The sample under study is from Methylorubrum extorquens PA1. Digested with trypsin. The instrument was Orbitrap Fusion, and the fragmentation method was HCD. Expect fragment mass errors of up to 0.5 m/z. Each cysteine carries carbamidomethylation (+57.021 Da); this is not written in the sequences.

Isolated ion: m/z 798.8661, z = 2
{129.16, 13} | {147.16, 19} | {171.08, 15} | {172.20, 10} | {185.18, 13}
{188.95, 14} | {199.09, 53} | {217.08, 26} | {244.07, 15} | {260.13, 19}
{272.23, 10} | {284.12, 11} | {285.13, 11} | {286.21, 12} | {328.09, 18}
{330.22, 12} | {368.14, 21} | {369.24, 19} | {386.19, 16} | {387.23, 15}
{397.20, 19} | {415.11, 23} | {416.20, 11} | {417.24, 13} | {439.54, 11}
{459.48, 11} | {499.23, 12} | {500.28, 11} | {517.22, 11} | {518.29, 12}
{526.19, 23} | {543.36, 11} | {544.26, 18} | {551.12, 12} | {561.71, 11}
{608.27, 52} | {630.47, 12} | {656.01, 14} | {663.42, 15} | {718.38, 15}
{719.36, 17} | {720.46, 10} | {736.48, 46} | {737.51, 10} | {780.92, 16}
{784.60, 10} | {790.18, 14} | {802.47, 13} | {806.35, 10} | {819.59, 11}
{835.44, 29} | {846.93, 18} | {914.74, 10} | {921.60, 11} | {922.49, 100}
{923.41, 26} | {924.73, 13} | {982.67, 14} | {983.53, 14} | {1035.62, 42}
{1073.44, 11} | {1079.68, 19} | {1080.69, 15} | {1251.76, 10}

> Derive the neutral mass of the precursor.
Result 1595.718 Da; calc: (m/z − 1.00728) × 2.

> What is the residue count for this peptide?
Residue count: 14.

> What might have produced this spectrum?
ESESELSVQGCMLK
Est. probability: 99%

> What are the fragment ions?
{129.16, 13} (y1-H2O) | {147.16, 19} (y1) | {171.08, 15} (?) | {172.20, 10} (?) | {185.18, 13} (?)
{188.95, 14} (?) | {199.09, 53} (b2-H2O) | {217.08, 26} (b2) | {244.07, 15} (?) | {260.13, 19} (y2)
{272.23, 10} (?) | {284.12, 11} (?) | {285.13, 11} (?) | {286.21, 12} (?) | {328.09, 18} (b3-H2O)
{330.22, 12} (?) | {368.14, 21} (?) | {369.24, 19} (?) | {386.19, 16} (?) | {387.23, 15} (?)
{397.20, 19} (?) | {415.11, 23} (b4-H2O) | {416.20, 11} (?) | {417.24, 13} (?) | {439.54, 11} (?)
{459.48, 11} (?) | {499.23, 12} (?) | {500.28, 11} (?) | {517.22, 11} (?) | {518.29, 12} (y9++)
{526.19, 23} (?) | {543.36, 11} (?) | {544.26, 18} (b5-H2O) | {551.12, 12} (?) | {561.71, 11} (?)
{608.27, 52} (y5) | {630.47, 12} (?) | {656.01, 14} (?) | {663.42, 15} (?) | {718.38, 15} (y6-H2O)
{719.36, 17} (y6-NH3) | {720.46, 10} (y6-NH3 isotope) | {736.48, 46} (y6) | {737.51, 10} (y6 isotope) | {780.92, 16} (?)
{784.60, 10} (?) | {790.18, 14} (precursor-H2O++) | {802.47, 13} (?) | {806.35, 10} (?) | {819.59, 11} (?)
{835.44, 29} (y7) | {846.93, 18} (?) | {914.74, 10} (?) | {921.60, 11} (?) | {922.49, 100} (y8)
{923.41, 26} (y8 isotope) | {924.73, 13} (?) | {982.67, 14} (?) | {983.53, 14} (?) | {1035.62, 42} (y9)
{1073.44, 11} (?) | {1079.68, 19} (?) | {1080.69, 15} (?) | {1251.76, 10} (y11)

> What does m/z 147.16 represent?
Ion: y1. m/z: 147.16. Corresponds to the last residue (K), charge 1+.